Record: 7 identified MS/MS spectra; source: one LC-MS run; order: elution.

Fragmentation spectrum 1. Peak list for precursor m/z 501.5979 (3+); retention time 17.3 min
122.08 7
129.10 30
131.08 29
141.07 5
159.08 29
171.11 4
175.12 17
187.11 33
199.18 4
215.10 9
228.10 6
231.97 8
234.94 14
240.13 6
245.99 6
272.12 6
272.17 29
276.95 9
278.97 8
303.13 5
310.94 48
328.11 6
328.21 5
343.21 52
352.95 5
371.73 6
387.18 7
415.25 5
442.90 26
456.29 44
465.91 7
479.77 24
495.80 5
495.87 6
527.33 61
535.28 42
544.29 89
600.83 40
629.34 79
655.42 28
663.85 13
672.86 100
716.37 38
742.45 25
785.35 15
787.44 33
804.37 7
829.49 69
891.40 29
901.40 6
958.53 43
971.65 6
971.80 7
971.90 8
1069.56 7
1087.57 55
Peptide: ASSGIEESSKAIAPR [near certain, 99%]
Precursor mass error: -1.2 ppm
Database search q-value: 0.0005
Source protein: DNA-directed RNA polymerase subunit beta (SS50377_15277, V6LM98)
Location: 469-483
Taxon: Spironucleus salmonicida
Peak labels: 175.12 = y1; 272.17 = y2; 343.21 = y3; 456.29 = y4; 527.33 = y5; 655.42 = y6; 328.21 = y6 2+; 742.45 = y7; 371.73 = y7 2+; 829.49 = y8; 415.25 = y8 2+; 958.53 = y9; 479.77 = y9 2+; 1087.57 = y10; 544.29 = y10 2+; 600.83 = y11 2+; 629.34 = y12 2+; 672.86 = y13 2+; 716.37 = y14 2+; 159.08 = b2; 303.13 = b4; 1069.56 = y10-H2O; 535.28 = y10-H2O 2+; 663.85 = y13-H2O 2+; 141.07 = b2-H2O; 228.10 = b3-H2O; 131.08 = a2; 171.11 = internal-GI; 387.18 = internal-SGIE

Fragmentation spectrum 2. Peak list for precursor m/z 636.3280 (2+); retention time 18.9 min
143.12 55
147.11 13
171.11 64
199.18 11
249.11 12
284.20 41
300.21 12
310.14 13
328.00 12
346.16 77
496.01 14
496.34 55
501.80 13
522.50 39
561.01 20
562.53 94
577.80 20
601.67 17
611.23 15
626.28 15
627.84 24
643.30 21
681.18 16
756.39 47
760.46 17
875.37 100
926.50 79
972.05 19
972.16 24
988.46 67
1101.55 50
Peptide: AVIIDKDGNPTE [very likely, 90%]
Precursor mass error: +0.7 ppm
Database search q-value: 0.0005
Source protein: Uncharacterized protein (SS50377_15573, V6LLE5)
Location: 1328-1339
Taxon: Spironucleus salmonicida
Peak labels: 249.11 = y2; 346.16 = y3; 875.37 = y8; 988.46 = y9; 1101.55 = y10; 171.11 = b2; 284.20 = b3; 926.50 = b9; 143.12 = a2

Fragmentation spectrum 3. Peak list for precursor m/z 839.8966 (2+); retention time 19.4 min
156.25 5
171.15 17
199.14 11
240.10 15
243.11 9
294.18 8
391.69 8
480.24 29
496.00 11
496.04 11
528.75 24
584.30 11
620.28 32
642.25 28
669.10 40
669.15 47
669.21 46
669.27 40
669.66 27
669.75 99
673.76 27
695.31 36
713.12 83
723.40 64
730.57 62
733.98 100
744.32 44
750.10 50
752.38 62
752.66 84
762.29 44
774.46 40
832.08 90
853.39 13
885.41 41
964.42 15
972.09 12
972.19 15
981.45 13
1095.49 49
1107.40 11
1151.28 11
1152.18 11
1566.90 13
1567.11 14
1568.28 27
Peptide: VVEQQNQQNMDAFK [very likely, 90%]
Precursor mass error: +0.3 ppm
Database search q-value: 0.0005
Source protein: Kinesin-like protein (SS50377_14110, V6LQY3)
Location: 465-478
Taxon: Spironucleus salmonicida
Peak labels: 294.18 = y2; 480.24 = y4; 853.39 = y7; 981.45 = y8; 1095.49 = y9; 199.14 = b2; 584.30 = b5; 964.42 = y8-NH3; 171.15 = a2

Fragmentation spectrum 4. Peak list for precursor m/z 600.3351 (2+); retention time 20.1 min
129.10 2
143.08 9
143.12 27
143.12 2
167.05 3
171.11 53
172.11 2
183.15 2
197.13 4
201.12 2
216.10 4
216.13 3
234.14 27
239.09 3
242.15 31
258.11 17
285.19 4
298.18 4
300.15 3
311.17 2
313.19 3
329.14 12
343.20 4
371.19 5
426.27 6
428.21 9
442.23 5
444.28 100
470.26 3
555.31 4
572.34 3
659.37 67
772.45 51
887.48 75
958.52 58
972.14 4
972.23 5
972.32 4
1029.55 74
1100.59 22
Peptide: VAAADLSQPISK [near certain, 99%]
Precursor mass error: -0.1 ppm
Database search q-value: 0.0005
Peak labels: 234.14 = y2; 444.28 = y4; 572.34 = y5; 659.37 = y6; 772.45 = y7; 887.48 = y8; 958.52 = y9; 1029.55 = y10; 1100.59 = y11; 171.11 = b2; 242.15 = b3; 313.19 = b4; 428.21 = b5; 129.10 = y1-H2O; 216.13 = y2-H2O; 426.27 = y4-H2O; 555.31 = y5-NH3; 143.12 = a2; 285.19 = a4; 143.08 = internal-AA; 201.12 = internal-LS; 216.10 = internal-SQ; 258.11 = internal-AAD; 298.18 = internal-PIS; 300.15 = internal-ADL; 329.14 = internal-AAAD; 371.19 = internal-AADL

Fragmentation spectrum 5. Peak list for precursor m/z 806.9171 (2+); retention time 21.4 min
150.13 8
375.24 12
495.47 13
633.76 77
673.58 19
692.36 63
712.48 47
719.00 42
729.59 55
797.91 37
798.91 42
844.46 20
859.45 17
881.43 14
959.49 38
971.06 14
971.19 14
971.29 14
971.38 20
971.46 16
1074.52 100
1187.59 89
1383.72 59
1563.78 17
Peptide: QTPVLDDNQVQTVR [very likely, 90%]
Precursor mass error: -1.2 ppm
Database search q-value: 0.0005
Source protein: Uncharacterized protein (SS50377_14862, V6LNI7)
Location: 498-511
Taxon: Spironucleus salmonicida
Peak labels: 375.24 = y3; 844.46 = y7; 959.49 = y8; 1074.52 = y9; 1187.59 = y10; 1383.72 = y12; 692.36 = y12 2+; 797.91 = precursor-H2O 2+

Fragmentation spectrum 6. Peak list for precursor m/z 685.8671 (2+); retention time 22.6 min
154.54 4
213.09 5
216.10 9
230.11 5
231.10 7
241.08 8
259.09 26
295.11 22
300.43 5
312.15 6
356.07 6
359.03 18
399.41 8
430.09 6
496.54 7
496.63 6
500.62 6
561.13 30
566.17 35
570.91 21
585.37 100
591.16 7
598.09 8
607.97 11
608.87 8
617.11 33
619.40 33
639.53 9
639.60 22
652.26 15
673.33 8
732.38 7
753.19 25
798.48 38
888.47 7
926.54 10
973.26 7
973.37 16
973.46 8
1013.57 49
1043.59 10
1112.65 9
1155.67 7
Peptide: EEVSQNVPLTVR [very likely, 90%]
Precursor mass error: -0.4 ppm
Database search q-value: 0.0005
Source protein: Dynein heavy chain (SS50377_12114, V6LU11)
Location: 1265-1276
Taxon: Spironucleus salmonicida
Peak labels: 585.37 = y5; 798.48 = y7; 926.54 = y8; 1013.57 = y9; 1112.65 = y10; 259.09 = b2; 241.08 = b2-H2O; 231.10 = a2

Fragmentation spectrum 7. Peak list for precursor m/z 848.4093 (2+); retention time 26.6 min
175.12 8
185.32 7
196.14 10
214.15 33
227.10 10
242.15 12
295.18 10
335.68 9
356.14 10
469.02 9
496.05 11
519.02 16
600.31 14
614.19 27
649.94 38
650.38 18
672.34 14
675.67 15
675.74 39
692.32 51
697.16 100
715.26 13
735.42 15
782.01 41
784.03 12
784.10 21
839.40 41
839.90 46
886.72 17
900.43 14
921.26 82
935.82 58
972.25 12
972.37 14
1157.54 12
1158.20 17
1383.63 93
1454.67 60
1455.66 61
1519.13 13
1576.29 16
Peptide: QIAPEEQNWYYVR [near certain, 99%]
Precursor mass error: -0.7 ppm
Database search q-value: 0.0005
Source protein: Ribosomal protein S19 (SS50377_15853, V6LKQ6)
Location: 41-53
Taxon: Spironucleus salmonicida
Peak labels: 175.12 = y1; 600.31 = y4; 900.43 = y6; 1157.54 = y8; 1383.63 = y10; 692.32 = y10 2+; 1454.67 = y11; 242.15 = b2; 295.18 = b3-H2O; 214.15 = a2; 839.40 = precursor-H2O 2+; 839.90 = precursor-NH3 2+; 356.14 = internal-PEE

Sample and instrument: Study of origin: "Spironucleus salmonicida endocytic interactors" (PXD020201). Sample species: Spironucleus salmonicida. Sample details: extract: native anti-HA co-immunoprecipitation eluate. Protease used: trypsin. MS instrument: Orbitrap Fusion Lumos.